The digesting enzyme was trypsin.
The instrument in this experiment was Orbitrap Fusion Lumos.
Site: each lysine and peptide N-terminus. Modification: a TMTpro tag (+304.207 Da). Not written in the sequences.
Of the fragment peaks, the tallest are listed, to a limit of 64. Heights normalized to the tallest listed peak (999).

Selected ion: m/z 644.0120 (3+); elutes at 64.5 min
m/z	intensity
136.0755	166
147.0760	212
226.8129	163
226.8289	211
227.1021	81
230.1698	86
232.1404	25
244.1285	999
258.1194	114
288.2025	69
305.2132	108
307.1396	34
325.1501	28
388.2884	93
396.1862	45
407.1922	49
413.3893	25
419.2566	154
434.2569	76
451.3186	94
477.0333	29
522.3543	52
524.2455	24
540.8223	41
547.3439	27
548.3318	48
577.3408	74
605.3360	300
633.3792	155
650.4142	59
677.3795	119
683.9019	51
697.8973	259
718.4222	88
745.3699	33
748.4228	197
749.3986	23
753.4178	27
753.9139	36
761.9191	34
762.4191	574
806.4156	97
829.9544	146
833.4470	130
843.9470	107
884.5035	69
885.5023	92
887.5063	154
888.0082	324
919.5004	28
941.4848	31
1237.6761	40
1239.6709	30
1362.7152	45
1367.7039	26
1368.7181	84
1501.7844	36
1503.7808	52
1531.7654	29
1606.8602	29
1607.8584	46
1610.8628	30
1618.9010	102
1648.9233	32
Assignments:
y1 +Q	147.0760
y2 +P	244.1285
y3 +Y	407.1922
b1 +N	419.2566
b2 +W	605.3360
b3 +I	718.4222
b4 +D	833.4470
b5²⁺ +K	633.3792
b6²⁺ +E	697.8973
b7²⁺ +E	762.4191
b8²⁺ +Y	843.9470
y2-NH3	227.1021
b7-H2O²⁺	753.4178
b7-NH3²⁺	753.9139
a2	577.3408
DK internal	548.3318
DKE internal	677.3795
DKEE internal	806.4156
imm. Y	136.0755
cleaved tag	305.2132
Candidate peptides:
* NWIDKEEYPQ (prob. 99%)
Elemental formula: C76[13C]14H134N16[15N]4O26
Monoisotopic mass: 1929.0129 Da
Error: +0.6 ppm
Backbone bonds with an ion: 9 of 9
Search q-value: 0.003
Peptide ends: one end was not made by the enzyme
Order not fixed by the main ion series: none